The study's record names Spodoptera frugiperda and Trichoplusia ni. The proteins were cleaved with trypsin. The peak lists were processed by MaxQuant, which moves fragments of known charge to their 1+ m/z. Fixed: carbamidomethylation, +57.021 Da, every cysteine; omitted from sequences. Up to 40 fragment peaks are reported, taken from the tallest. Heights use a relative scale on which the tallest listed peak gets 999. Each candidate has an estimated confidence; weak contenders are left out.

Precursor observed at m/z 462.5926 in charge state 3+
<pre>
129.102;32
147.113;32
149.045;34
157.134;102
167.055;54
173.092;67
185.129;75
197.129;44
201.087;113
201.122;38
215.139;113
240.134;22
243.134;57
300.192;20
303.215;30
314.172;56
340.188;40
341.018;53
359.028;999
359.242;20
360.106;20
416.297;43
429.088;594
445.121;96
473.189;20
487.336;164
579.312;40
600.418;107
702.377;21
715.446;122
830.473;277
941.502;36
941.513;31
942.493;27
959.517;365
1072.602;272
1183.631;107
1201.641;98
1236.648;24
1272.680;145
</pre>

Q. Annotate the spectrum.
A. 147.113 y1+; 303.215 y2+; 416.297 y3+; 487.336 y4+; 600.418 y5+; 715.446 y6+; 830.473 y7+; 959.517 y8+; 1072.602 y9+; 1201.641 y10+; 1272.680 y11+; 185.129 b2+; 314.172 b3+; 129.102 y1-H2O+; 941.502 y8-H2O+; 942.493 y8-NH3+; 1183.631 y10-H2O+; 157.134 a2+; 173.092 internal-AE-CO; 201.087 internal-AE; 215.139 internal-EL-CO; 243.134 internal-EL; 360.106 internal-EDD; 473.189 internal-LEDD

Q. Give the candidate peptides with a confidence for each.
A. IAELEDDLALRK - 99%